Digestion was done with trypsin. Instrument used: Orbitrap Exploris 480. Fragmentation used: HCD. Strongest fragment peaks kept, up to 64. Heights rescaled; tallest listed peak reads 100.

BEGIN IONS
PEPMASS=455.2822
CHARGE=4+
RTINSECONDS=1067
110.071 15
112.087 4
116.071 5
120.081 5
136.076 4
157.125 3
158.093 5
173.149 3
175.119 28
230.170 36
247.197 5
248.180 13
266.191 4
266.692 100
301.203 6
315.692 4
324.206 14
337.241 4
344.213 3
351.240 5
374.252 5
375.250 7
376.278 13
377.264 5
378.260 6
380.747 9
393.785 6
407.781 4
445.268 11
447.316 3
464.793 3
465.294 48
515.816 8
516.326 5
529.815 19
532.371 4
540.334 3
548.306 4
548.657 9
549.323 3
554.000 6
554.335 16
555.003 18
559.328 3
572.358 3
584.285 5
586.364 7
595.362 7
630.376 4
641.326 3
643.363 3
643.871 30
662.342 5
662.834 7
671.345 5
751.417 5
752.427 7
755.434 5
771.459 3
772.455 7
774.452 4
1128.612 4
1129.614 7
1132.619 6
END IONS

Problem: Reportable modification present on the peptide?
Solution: Yes, the peptide carries a TMT 6/10/11-plex tag on the N-terminus, a TMT 6/10/11-plex tag on K2, deamidation on N7 and a TMT 6/10/11-plex tag on K8.

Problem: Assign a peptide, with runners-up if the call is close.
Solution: [+229.1629]-NK[+229.1629]LDELN[+0.9840]K[+229.1629]R
Conf.: high, 99%
Alternative assignments: none close

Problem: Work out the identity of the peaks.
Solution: 112.09 immonium R-NH3; 158.09 y1-NH3; 175.12 y1; 230.17 cleaved tag; 266.69 y2^2; 315.69 y3-NH3^2; 324.21 y3^2; 344.21 b1; 351.24 b2^2; 380.75 y4^2; 407.78 b3^2; 445.27 y5^2; 465.29 b4^2; 529.82 b5^2; 532.37 y2; 559.33 y7^2; 630.38 y3-NH3; 643.87 b7^2

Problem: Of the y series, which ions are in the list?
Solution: y1, y2, y3, y4, y5 and y7.

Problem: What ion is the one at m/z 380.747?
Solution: That peak, m/z 380.747, is y4^2: the last 4 residues (LNKR), charge 2+.